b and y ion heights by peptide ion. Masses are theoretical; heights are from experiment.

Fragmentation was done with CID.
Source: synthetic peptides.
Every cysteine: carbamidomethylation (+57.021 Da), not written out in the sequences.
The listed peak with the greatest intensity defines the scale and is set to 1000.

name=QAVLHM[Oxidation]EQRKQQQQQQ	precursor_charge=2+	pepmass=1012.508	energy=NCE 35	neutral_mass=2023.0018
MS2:
299.171 -> 49 = b3,
403.194 -> 77 = y3,
531.252 -> 339 = y4,
549.314 -> 246 = b5,
659.311 -> 180 = y5,
696.350 -> 125 = b6,
738.355 -> 43 = y11^2,
747.386 -> 343 = b12^2,
787.369 -> 443 = y6,
806.884 -> 798 = y12^2,
811.415 -> 190 = b13^2,
863.426 -> 298 = y13^2,
875.444 -> 705 = b14^2,
912.960 -> 328 = y14^2,
915.464 -> 99 = y7,
939.474 -> 1000 = b15^2,
948.479 -> 220 = y15^2,
953.451 -> 110 = b8,
1071.565 -> 346 = y8,
1109.552 -> 114 = b9,
1199.624 -> 930 = y9,
1237.647 -> 131 = b10,
1365.706 -> 175 = b11,
1475.702 -> 376 = y11,
1493.764 -> 366 = b12,
1612.761 -> 399 = y12,
1621.823 -> 151 = b13

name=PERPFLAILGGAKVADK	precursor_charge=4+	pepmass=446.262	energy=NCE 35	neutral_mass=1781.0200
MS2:
147.113 -> 114 = y1,
192.106 -> 7 = b3^2,
211.131 -> 2 = y6^3,
216.626 -> 3 = y4^2,
227.103 -> 66 = b2,
240.632 -> 5 = b4^2,
249.145 -> 2 = y8^3,
262.140 -> 38 = y2,
280.674 -> 30 = y5^2,
286.840 -> 14 = y9^3,
314.166 -> 159 = b5^2,
316.192 -> 27 = y6^2,
324.534 -> 25 = y10^3,
333.177 -> 88 = y3,
344.703 -> 79 = y7^2,
348.213 -> 26 = y11^3,
370.708 -> 430 = b6^2,
373.214 -> 423 = y8^2,
383.204 -> 118 = b3,
385.908 -> 24 = y12^3,
406.227 -> 648 = b7^2,
429.756 -> 722 = y9^2,
432.245 -> 386 = y4,
450.935 -> 5 = b13^3,
462.769 -> 578 = b8^2,
467.282 -> 38 = y14^3,
480.257 -> 11 = b4,
483.957 -> 69 = b14^3,
486.298 -> 307 = y10^2,
507.636 -> 10 = b15^3,
519.311 -> 371 = b9^2,
519.315 -> 371 = y15^3,
521.816 -> 505 = y11^2,
545.979 -> 79 = b16^3,
547.821 -> 88 = b10^2,
560.340 -> 72 = y5,
562.330 -> 1000 = y16^3,
576.332 -> 139 = b11^2,
578.358 -> 130 = y12^2,
611.851 -> 44 = b12^2,
627.325 -> 192 = b5,
631.377 -> 22 = y6,
651.893 -> 8 = y13^2,
675.898 -> 62 = b13^2,
688.399 -> 59 = y7,
700.419 -> 22 = y14^2,
725.432 -> 54 = b14^2,
740.409 -> 124 = b6,
745.420 -> 257 = y8,
760.951 -> 28 = b15^2,
811.446 -> 416 = b7,
858.504 -> 87 = y9,
924.530 -> 237 = b8,
971.588 -> 4 = y10,
1037.614 -> 5 = b9,
1042.625 -> 1 = y11,
1151.657 -> 3 = b11,
1222.694 -> 6 = b12

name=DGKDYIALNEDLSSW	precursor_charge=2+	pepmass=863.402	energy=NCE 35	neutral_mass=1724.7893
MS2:
292.129 -> 118 = y2,
301.151 -> 15 = b3,
379.161 -> 71 = y3,
382.185 -> 3 = b7^2,
416.178 -> 74 = b4,
492.245 -> 46 = y4,
560.269 -> 27 = b10^2,
579.241 -> 145 = b5,
607.272 -> 69 = y5,
617.783 -> 40 = b11^2,
674.325 -> 197 = b12^2,
692.325 -> 1000 = b6,
717.841 -> 46 = b13^2,
736.315 -> 146 = y6,
761.357 -> 447 = b14^2,
763.362 -> 487 = b7,
777.378 -> 31 = y13^2,
805.888 -> 49 = y14^2,
850.358 -> 333 = y7,
876.446 -> 652 = b8,
963.442 -> 357 = y8,
990.489 -> 185 = b9,
1034.479 -> 745 = y9,
1119.532 -> 146 = b10,
1147.563 -> 124 = y10,
1234.559 -> 115 = b11,
1310.626 -> 41 = y11,
1347.643 -> 265 = b12,
1425.653 -> 24 = y12,
1434.675 -> 220 = b13,
1521.707 -> 53 = b14,
1553.748 -> 1 = y13

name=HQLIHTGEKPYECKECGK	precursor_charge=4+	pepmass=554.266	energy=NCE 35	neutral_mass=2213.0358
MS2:
190.108 -> 4 = b3^2,
204.134 -> 38 = y2,
210.455 -> 11 = b5^3,
244.138 -> 46 = b6^3,
247.107 -> 16 = y4^2,
261.116 -> 56 = y6^3,
263.145 -> 35 = b7^3,
266.125 -> 173 = b2,
304.130 -> 9 = y7^3,
306.159 -> 18 = b8^3,
311.155 -> 59 = y5^2,
315.180 -> 333 = b5^2,
348.858 -> 25 = b9^3,
358.485 -> 32 = y8^3,
364.165 -> 231 = y3,
365.703 -> 207 = b6^2,
379.209 -> 132 = b3,
381.209 -> 29 = b10^3,
391.170 -> 786 = y6^2,
394.214 -> 79 = b7^2,
433.534 -> 38 = y10^3,
435.563 -> 59 = b11^3,
455.691 -> 84 = y7^2,
458.735 -> 170 = b8^2,
476.548 -> 142 = y11^3,
478.577 -> 134 = b12^3,
492.293 -> 532 = b4,
493.208 -> 382 = y4,
495.555 -> 178 = y12^3,
522.783 -> 845 = b9^2,
529.238 -> 635 = y13^3,
531.921 -> 873 = b13^3,
537.223 -> 651 = y8^2,
571.309 -> 57 = b10^2,
574.619 -> 38 = b14^3,
585.750 -> 339 = y9^2,
617.633 -> 267 = b15^3,
621.302 -> 159 = y5,
629.352 -> 138 = b5,
649.797 -> 228 = y10^2,
650.313 -> 545 = y16^3,
689.984 -> 807 = b17^3,
693.000 -> 259 = y17^3,
714.318 -> 121 = y11^2,
717.362 -> 385 = b12^2,
730.399 -> 175 = b6,
742.829 -> 399 = y12^2,
781.333 -> 242 = y6,
787.421 -> 82 = b7,
793.353 -> 1000 = y13^2,
797.378 -> 65 = b13^2,
861.882 -> 122 = y14^2,
910.376 -> 121 = y7,
916.464 -> 58 = b8,
974.966 -> 17 = y16^2,
1038.996 -> 6 = y17^2,
1044.558 -> 15 = b9,
1073.439 -> 31 = y8,
1141.611 -> 2 = b10,
1170.492 -> 80 = y9

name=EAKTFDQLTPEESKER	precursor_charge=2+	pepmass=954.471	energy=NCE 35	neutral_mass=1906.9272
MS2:
304.162 -> 9 = y2,
329.182 -> 12 = b3,
430.230 -> 30 = b4,
432.257 -> 15 = y3,
467.237 -> 1 = b8^2,
488.241 -> 2 = y8^2,
519.289 -> 109 = y4,
566.288 -> 1 = b10^2,
577.298 -> 32 = b5,
608.812 -> 7 = y10^2,
648.331 -> 105 = y5,
666.326 -> 4 = y11^2,
692.325 -> 216 = b6,
695.330 -> 1 = b12^2,
738.846 -> 2 = b13^2,
739.860 -> 12 = y12^2,
777.374 -> 21 = y6,
790.384 -> 79 = y13^2,
820.384 -> 23 = b7,
854.431 -> 147 = y14^2,
867.415 -> 10 = b15^2,
874.427 -> 1000 = y7,
889.950 -> 170 = y15^2,
933.468 -> 70 = b8,
975.474 -> 490 = y8,
1034.515 -> 120 = b9,
1088.558 -> 229 = y9,
1131.568 -> 3 = b10,
1216.617 -> 577 = y10,
1260.611 -> 29 = b11,
1331.644 -> 188 = y11,
1389.653 -> 40 = b12,
1476.685 -> 5 = b13,
1478.712 -> 148 = y12,
1579.760 -> 122 = y13,
1604.780 -> 12 = b14,
1707.855 -> 2 = y14,
1733.823 -> 26 = b15,
1778.892 -> 1 = y15

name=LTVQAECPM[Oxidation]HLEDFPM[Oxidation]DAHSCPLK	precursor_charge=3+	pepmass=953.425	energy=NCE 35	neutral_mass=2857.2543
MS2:
314.207 -> 14 = b3,
357.250 -> 68 = y3,
371.189 -> 19 = y6^2,
442.266 -> 52 = b4,
464.221 -> 47 = y8^2,
513.303 -> 117 = b5,
517.280 -> 83 = y4,
537.739 -> 27 = y9^2,
586.265 -> 341 = y10^2,
592.265 -> 33 = b10^2,
604.312 -> 130 = y5,
642.346 -> 145 = b6,
648.807 -> 67 = b11^2,
659.800 -> 478 = y11^2,
713.329 -> 146 = b12^2,
717.313 -> 182 = y12^2,
741.371 -> 197 = y6,
770.842 -> 140 = b13^2,
802.376 -> 137 = b7,
812.408 -> 364 = y7,
838.376 -> 277 = y14^2,
844.376 -> 283 = b14^2,
899.429 -> 372 = b8,
906.906 -> 350 = y15^2,
927.435 -> 201 = y8,
966.420 -> 28 = b16^2,
980.424 -> 53 = y16^2,
1028.950 -> 408 = y17^2,
1046.464 -> 63 = b9,
1059.453 -> 91 = b18^2,
1074.471 -> 84 = y9,
1108.965 -> 474 = y18^2,
1171.498 -> 478 = b20^2,
1171.523 -> 478 = y10,
1173.487 -> 478 = y19^2,
1183.523 -> 113 = b10,
1209.005 -> 1000 = y20^2,
1251.513 -> 94 = b21^2,
1273.034 -> 312 = y21^2,
1296.608 -> 70 = b11,
1318.592 -> 171 = y11,
1322.569 -> 335 = y22^2,
1356.582 -> 144 = b23^2,
1425.650 -> 44 = b12,
1433.619 -> 98 = y12,
1540.677 -> 270 = b13,
1562.661 -> 35 = y13,
1675.745 -> 9 = y14,
1687.745 -> 183 = b14,
1812.804 -> 15 = y15

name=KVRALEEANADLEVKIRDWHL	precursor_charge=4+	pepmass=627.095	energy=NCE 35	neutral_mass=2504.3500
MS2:
228.124 -> 25 = y3^2,
228.158 -> 25 = b4^2,
228.171 -> 25 = b2,
233.150 -> 7 = b6^3,
242.794 -> 27 = y5^3,
269.161 -> 67 = y2,
276.164 -> 25 = b7^3,
280.489 -> 12 = y6^3,
284.700 -> 24 = b5^2,
323.187 -> 8 = y7^3,
349.221 -> 33 = b6^2,
356.210 -> 24 = y8^3,
361.537 -> 11 = b10^3,
363.688 -> 10 = y5^2,
384.272 -> 20 = b3,
399.224 -> 42 = y9^3,
399.879 -> 29 = b11^3,
413.743 -> 92 = b7^2,
420.230 -> 49 = y6^2,
436.919 -> 82 = y10^3,
449.261 -> 173 = b8^2,
455.240 -> 425 = y3,
455.309 -> 425 = b4,
475.261 -> 46 = y11^3,
480.588 -> 25 = b13^3,
484.277 -> 81 = y7^2,
498.940 -> 102 = y12^3,
506.283 -> 127 = b9^2,
513.611 -> 113 = b14^3,
533.811 -> 282 = y8^2,
536.955 -> 89 = y13^3,
541.801 -> 74 = b10^2,
556.309 -> 47 = b15^3,
560.634 -> 90 = y14^3,
568.393 -> 100 = b5,
570.267 -> 159 = y4,
598.333 -> 116 = y9^2,
599.315 -> 1000 = b11^2,
646.037 -> 75 = b17^3,
654.875 -> 492 = y10^2,
655.857 -> 145 = b12^2,
684.357 -> 929 = y17^3,
684.380 -> 929 = b18^3,
697.436 -> 184 = b6,
712.388 -> 596 = y11^2,
720.378 -> 204 = b13^2,
726.368 -> 108 = y5,
746.406 -> 79 = b19^3,
747.907 -> 574 = y12^2,
769.912 -> 143 = b14^2,
792.092 -> 176 = b20^3,
793.092 -> 295 = y20^3,
804.928 -> 714 = y13^2,
826.478 -> 171 = b7,
839.452 -> 138 = y6,
840.447 -> 350 = y14^2,
890.502 -> 41 = b16^2,
897.515 -> 122 = b8,
904.968 -> 150 = y15^2,
967.547 -> 62 = y7,
968.552 -> 33 = b17^2,
969.489 -> 78 = y16^2,
1011.558 -> 25 = b9,
1026.031 -> 17 = y17^2,
1061.550 -> 7 = y18^2,
1066.616 -> 21 = y8,
1082.595 -> 10 = b10,
1119.105 -> 5 = b19^2,
1139.601 -> 7 = y19^2,
1195.658 -> 5 = y9,
1197.622 -> 14 = b11,
1308.742 -> 2 = y10,
1310.706 -> 2 = b12,
1423.769 -> 1 = y11,
1538.817 -> 1 = b14